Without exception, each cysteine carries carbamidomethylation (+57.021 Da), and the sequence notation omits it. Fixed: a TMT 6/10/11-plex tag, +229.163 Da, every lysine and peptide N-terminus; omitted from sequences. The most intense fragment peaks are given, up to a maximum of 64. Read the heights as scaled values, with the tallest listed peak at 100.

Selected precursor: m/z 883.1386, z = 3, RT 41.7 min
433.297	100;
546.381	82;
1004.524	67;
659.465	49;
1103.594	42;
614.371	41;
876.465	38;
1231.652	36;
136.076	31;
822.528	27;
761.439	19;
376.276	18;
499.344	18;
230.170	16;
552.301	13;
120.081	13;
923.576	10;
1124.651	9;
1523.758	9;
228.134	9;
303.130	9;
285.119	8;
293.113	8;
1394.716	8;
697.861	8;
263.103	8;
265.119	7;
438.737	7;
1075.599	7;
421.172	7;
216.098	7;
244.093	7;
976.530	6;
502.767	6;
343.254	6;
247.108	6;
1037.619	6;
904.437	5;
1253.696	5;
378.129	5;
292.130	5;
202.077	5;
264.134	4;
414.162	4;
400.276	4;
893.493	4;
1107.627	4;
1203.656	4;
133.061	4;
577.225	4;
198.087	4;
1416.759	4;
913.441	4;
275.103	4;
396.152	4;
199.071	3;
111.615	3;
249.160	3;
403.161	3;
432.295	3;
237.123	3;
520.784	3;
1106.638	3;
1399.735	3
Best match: LGVDFDQVQYESNTYILGK (confidence 65%); alternatively LGVDFDQVQYESNTYLLGK (confidence 35%)
These differ only by I and L, which have the same mass.
Annotated peaks, taking the likeliest candidate: y2 at 433.297; y3 at 546.381; b7 at 1004.524; y4 at 659.465; b8 at 1103.594; b4 at 614.371; b6 at 876.465; b9 at 1231.652; imm(Y) at 136.076; y5 at 822.528; b5 at 761.439; y1 at 376.276; b3 at 499.344; tag ion at 230.170; imm(F) at 120.081; y6 at 923.576; y8 at 1124.651; b11 at 1523.758; QV internal at 228.134; SNT internal at 303.130; SNT-H2O internal at 285.119; YE internal at 293.113; b10 at 1394.716; DF internal at 263.103; TY internal at 265.119; a8 at 1075.599; QYE internal at 421.172; NT internal at 216.098; DQ internal at 244.093; a7 at 976.530; b1 at 343.254; TY-H2O internal at 247.108; y7 at 1037.619; y9 at 1253.696; DFD internal at 378.129; QY internal at 292.130; QY-CO internal at 264.134; b2 at 400.276; y8-NH3 at 1107.627; a9 at 1203.656; NT-H2O internal at 198.087; y10 at 1416.759; YE-H2O internal at 275.103; QYE-H2O internal at 403.161; TY-CO internal at 237.123; y8-H2O at 1106.638; y10-NH3 at 1399.735

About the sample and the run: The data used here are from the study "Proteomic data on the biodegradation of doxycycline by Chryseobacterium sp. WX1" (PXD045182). Sample: Chryseobacterium sp. P567. Proteolytic enzyme: trypsin. Acquisition details: instrument Orbitrap Exploris 480, fragmentation HCD.